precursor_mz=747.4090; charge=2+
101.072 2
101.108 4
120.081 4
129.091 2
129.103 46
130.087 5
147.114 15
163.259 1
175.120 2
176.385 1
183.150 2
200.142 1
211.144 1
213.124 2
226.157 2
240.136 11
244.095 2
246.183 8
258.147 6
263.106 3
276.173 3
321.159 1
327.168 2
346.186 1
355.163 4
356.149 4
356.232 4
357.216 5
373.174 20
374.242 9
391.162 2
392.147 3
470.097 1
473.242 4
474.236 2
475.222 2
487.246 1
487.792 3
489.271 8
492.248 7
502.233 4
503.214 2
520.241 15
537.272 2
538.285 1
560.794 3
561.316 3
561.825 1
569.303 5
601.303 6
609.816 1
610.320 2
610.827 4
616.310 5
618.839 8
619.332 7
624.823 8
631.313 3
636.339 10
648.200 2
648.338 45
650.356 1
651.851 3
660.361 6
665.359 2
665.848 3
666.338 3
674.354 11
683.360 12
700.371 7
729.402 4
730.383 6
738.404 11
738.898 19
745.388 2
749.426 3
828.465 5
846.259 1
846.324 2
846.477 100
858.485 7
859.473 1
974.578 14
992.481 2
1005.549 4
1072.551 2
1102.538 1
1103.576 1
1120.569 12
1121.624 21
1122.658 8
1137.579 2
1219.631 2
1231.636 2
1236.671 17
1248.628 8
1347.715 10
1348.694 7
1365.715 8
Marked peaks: 147.114 = y(1) +K | 246.183 = y(2) +V | 374.242 = y(3) +Q | 489.271 = y(4) +D | 636.339 = y(5) +F | 749.426 = y(6) +I | 846.477 = y(7) +P | 974.578 = y(8) +K | 487.792 = y(8) 2+ | 1121.624 = y(9) +F | 561.316 = y(9) 2+ | 1236.671 = y(10) +D | 618.839 = y(10) 2+ | 1365.715 = y(11) +E | 683.360 = y(11) 2+ | 258.147 = b(2) +KE | 373.174 = b(3) +D | 520.241 = b(4) +F | 648.338 = b(5) +K | 745.388 = b(6) +P | 858.485 = b(7) +I | 1005.549 = b(8) +F | 1120.569 = b(9) +D | 560.794 = b(9) 2+ | 1248.628 = b(10) +Q | 624.823 = b(10) 2+ | 1347.715 = b(11) +V | 674.354 = b(11) 2+ | 129.103 = y(1)-H2O | 130.087 = y(1)-NH3 | 356.232 = y(3)-H2O | 357.216 = y(3)-NH3 | 828.465 = y(7)-H2O | 1219.631 = y(10)-NH3 | 610.320 = y(10)-NH3 2+ | 1348.694 = y(11)-NH3 | 240.136 = b(2)-H2O | 355.163 = b(3)-H2O | 356.149 = b(3)-NH3 | 502.233 = b(4)-H2O | 503.214 = b(4)-NH3 | 631.313 = b(5)-NH3 | 616.310 = b(10)-NH3 2+ | 665.359 = b(11)-H2O 2+ | 665.848 = b(11)-NH3 2+ | 101.108 = a(1) | 492.248 = a(4) | 738.404 = prec-H2O 2+ | 738.898 = prec-NH3 2+ | 183.150 = int. PI-CO | 211.144 = int. PI | 226.157 = int. KP | 244.095 = int. DQ | 263.106 = int. DF | 276.173 = int. FK | 391.162 = int. FDQ | 392.147 = int. EDF | 473.242 = int. PIFD | 601.303 = int. PIFDQ | 700.371 = int. PIFDQV | 101.072 = imm(Q) | 120.081 = imm(F)
Plausible peptides:
1. KEDFKPIFDQVK - 0.99
Calculated mass: 1492.7926 Da; Backbone bonds with an ion: 11 of 11; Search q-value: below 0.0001; From protein: Heat resistance protein YfdX1 (C3Y92_06055, A0A4P6HIE6); Order not shown by the fragments: none

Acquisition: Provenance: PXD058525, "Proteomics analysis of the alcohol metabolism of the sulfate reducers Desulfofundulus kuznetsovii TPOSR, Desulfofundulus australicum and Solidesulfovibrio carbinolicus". Protease used: trypsin. Instrument used: Orbitrap Exploris 480. Fragmentation used: HCD.